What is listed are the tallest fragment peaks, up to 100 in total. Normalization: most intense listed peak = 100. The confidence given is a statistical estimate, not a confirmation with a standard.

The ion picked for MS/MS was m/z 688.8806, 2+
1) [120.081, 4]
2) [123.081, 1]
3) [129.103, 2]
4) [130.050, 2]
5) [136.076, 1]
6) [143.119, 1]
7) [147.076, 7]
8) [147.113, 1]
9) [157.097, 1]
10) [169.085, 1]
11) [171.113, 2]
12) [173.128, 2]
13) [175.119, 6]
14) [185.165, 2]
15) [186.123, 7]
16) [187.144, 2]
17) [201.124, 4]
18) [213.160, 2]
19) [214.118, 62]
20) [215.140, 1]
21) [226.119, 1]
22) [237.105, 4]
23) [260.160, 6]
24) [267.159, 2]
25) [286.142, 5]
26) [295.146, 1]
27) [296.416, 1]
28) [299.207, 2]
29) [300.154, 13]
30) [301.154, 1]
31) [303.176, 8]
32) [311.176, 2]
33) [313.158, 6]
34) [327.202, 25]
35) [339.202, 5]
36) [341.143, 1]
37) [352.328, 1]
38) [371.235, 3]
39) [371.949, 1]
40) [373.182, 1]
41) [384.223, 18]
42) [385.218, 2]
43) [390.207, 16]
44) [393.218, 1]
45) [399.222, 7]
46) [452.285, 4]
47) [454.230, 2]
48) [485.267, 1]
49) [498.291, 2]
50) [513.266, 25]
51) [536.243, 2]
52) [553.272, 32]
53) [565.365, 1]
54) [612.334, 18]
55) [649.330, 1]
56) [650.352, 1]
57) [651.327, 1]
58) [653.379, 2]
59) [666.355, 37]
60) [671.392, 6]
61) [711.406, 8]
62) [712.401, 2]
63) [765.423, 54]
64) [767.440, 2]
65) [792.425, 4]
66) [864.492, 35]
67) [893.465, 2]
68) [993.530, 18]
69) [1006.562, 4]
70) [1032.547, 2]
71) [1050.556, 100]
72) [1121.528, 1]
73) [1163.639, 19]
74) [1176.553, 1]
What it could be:
* [+43.0058]-AVLGEVVLYSGAR (near certain)
Mods: carbamylation on the N-terminus
Elemental formula: C61H101N17O19
Calculated monoisotopic mass: 1375.7460 Da
Explained intensity: 84%
From protein: Valine--tRNA ligase (VARS1, P26640)
Location: 202-214
Residues the ladder does not order: A1-V2, G11-A12
Peak assignments:
136.076 → Imm-Y
143.119 → internal-LG-CO
171.113 → internal-LG
175.119 → y1
185.165 → internal-VL-CO
186.123 → a2
213.160 → internal-VL
214.118 → b2
286.142 → internal-GEV
299.207 → a3
300.154 → internal-LGE
303.176 → y3
327.202 → b3
373.182 → y4-NH3
384.223 → b4
390.207 → y4
399.222 → internal-VLGE
485.267 → a5
513.266 → b5
536.243 → y5-NH3
553.272 → y5
612.334 → b6
649.330 → y6-NH3
666.355 → y6
711.406 → b7
765.423 → y7
864.492 → y8
993.530 → y9
1032.547 → y10-H2O
1050.556 → y10
1163.639 → y11

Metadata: The biological source of the sample is Homo sapiens. Experimental condition: run type: fraction series; strain: HEK293; material: cells; fraction: 04. Enzyme: trypsin. The fragmentation method was HCD.